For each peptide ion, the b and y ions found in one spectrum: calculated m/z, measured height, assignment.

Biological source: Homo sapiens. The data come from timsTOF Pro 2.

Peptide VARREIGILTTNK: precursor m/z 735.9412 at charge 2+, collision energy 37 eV
859.52,100 = y8
782.46,50 = b7
746.44,54 = y7
689.42,72 = y6
576.34,38 = y5
483.32,60 = b4

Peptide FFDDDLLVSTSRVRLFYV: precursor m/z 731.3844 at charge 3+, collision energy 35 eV
1023.04,45 = y17^2
949.50,73 = y16^2
891.99,100 = y15^2
834.48,37 = y14^2
753.31,33 = b6
720.42,67 = y12^2
525.20,31 = b4
410.17,10 = b3

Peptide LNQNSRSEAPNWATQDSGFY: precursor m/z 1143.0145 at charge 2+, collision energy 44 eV
1697.80,36 = b15
1468.69,52 = b13
1397.66,52 = b12
1285.55,71 = y11
1000.48,37 = b9
929.44,90 = b8
800.40,25 = b7
716.29,100 = y6
713.37,47 = b6
588.23,70 = y5
470.24,64 = b4
386.17,51 = y3

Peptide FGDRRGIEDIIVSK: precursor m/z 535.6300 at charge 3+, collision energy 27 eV
1457.81,5 = y13
1046.50,36 = b9
729.89,80 = b13^2
686.37,22 = b12^2
674.41,42 = y6
636.84,71 = b11^2
580.30,40 = b10^2
559.38,34 = y5
523.75,100 = b9^2
476.23,70 = b4
234.14,51 = y2